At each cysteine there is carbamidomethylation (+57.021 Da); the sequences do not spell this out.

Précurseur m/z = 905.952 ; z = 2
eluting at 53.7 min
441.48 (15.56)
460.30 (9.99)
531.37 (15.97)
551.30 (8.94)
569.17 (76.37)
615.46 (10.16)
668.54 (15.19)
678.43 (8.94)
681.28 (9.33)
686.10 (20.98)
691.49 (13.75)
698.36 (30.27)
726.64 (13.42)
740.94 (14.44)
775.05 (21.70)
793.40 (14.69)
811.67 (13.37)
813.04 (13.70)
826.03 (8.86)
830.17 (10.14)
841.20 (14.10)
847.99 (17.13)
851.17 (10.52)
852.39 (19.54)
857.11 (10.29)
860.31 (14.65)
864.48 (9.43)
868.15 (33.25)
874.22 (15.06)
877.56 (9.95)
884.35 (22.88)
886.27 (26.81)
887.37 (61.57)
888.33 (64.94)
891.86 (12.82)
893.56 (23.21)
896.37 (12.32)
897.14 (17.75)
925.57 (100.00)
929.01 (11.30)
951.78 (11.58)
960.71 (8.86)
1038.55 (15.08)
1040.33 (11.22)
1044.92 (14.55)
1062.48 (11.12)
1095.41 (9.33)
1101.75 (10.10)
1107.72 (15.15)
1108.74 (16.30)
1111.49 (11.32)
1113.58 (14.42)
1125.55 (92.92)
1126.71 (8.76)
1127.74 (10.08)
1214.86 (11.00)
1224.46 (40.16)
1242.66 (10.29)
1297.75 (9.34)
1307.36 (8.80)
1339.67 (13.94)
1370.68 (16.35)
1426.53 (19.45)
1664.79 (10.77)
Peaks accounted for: 551.30: y4-H2O+, 569.17: y4+, 681.28: y5-NH3+, 698.36: y5+, 793.40: y6-H2O+, 877.56: y15++, 886.27: b9+, 897.14: precursor-H2O++, 925.57: y7+, 1038.55: y8+, 1113.58: b11+, 1125.55: y9+, 1126.71: y9+ iso1, 1224.46: y10+, 1242.66: b12+, 1339.67: y11+, 1370.68: b13+, 1426.53: y12+, 1664.79: b15+
Best hit: GIDVSDVSINLEQFM[Oxidation]K (99%)
Mods: oxidation on M15 | Calculated mass: 1809.8819 Da | Matched intensity: 43% | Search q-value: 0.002 | Precursor neutral mass: 1809.889 Da | Order not fixed by the main ion series: I2-V4, N10-L11, F14-M15

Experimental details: Source species: Verticillium longisporum. The proteins had been digested by trypsin. Spectra from LTQ Orbitrap Velos, fragmentation method CID. Expect fragment mass errors of up to 0.5 m/z.